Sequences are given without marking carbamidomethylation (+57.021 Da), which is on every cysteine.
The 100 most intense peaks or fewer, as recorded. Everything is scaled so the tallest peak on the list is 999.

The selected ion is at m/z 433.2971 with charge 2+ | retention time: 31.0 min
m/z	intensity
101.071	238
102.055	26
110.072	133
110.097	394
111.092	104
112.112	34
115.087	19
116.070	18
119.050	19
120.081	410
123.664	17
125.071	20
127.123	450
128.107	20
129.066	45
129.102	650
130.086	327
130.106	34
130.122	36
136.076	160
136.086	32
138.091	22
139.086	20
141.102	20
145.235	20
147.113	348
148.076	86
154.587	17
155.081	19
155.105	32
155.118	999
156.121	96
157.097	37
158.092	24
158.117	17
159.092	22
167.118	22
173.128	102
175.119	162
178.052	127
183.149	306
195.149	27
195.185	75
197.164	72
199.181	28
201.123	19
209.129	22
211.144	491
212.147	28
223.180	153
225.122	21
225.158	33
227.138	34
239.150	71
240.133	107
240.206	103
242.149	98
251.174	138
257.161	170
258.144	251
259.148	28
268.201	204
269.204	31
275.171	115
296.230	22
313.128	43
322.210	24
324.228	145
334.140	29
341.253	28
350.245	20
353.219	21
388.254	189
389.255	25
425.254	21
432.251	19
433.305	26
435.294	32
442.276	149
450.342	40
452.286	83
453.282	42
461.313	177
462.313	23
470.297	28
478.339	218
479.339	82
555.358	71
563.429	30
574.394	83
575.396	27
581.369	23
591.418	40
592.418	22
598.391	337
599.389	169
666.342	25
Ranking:
- [+26.0157]-KLPIIQK	0.90
Calculated mass: 864.5797 Da | Neutral mass: 864.580 Da | Residues whose order the peaks leave open: none
Fragment assignments: {"147.113": "y1", "275.171": "y2", "388.254": "y3", "251.174": "y4(2+)", "598.391": "y5", "155.118": "b1", "268.201": "b2", "478.339": "b4", "591.418": "b5", "129.102": "y1-18", "130.086": "y1-17", "257.161": "y2-18", "258.144": "y2-17", "581.369": "y5-17", "461.313": "b4-17", "574.394": "b5-17", "127.123": "a1", "240.206": "a2", "450.342": "a4", "563.429": "a5", "183.149": "int LP-28", "211.144": "int LP", "242.149": "int IQ", "324.228": "int LPI", "452.286": "int PIIQ", "101.071": "Imm-Q", "130.106": "y1-18 13C", "156.121": "b1 13C", "212.147": "int LP 13C", "259.148": "y2-17 13C", "269.204": "b2 13C", "389.255": "y3 13C", "462.313": "b4-17 13C", "479.339": "b4 13C", "575.396": "b5-17 13C", "592.418": "b5 13C", "599.389": "y5 13C"}

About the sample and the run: Proteolysis: trypsin. The fragmentation method was HCD, and the measurements were made on Q Exactive.